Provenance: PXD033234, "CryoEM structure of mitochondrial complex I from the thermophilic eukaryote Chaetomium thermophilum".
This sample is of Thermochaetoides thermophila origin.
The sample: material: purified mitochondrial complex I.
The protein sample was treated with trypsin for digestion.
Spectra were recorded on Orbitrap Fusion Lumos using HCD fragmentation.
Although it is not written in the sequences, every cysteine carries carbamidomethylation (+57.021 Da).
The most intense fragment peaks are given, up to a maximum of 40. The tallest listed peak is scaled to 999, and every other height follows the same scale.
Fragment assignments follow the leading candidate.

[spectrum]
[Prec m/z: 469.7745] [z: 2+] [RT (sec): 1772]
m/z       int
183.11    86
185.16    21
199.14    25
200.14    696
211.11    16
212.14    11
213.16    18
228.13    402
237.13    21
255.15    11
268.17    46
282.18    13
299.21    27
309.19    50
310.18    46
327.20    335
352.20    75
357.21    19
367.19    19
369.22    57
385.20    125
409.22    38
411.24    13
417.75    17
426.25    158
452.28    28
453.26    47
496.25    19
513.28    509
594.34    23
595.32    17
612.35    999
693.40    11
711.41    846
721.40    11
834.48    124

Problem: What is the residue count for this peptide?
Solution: It contains 9 residues.

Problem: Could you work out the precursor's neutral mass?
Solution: 937.534 Da. Working: subtract the proton mass 1.00728 from the m/z, then multiply by 2.

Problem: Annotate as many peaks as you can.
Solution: 612.35 [y6], 711.41 [y7], 200.14 [a2], 513.28 [y5], 228.13 [b2], 327.20 [b3], 426.25 [y4], 352.20 [y3-NH3], 369.22 [y3], 309.19 [b3-H2O], 310.18 [b3-NH3], 409.22 [y4-NH3], 299.21 [a3], 199.14 [int VV], 594.34 [y6-H2O], 185.16 [int LV-CO], 496.25 [y5-NH3], 213.16 [int LV], 595.32 [y6-NH3], 211.11 [b2-NH3], 255.15 [y2-NH3], 693.40 [y7-H2O]

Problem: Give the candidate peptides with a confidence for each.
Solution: NLVVSGPPR 99%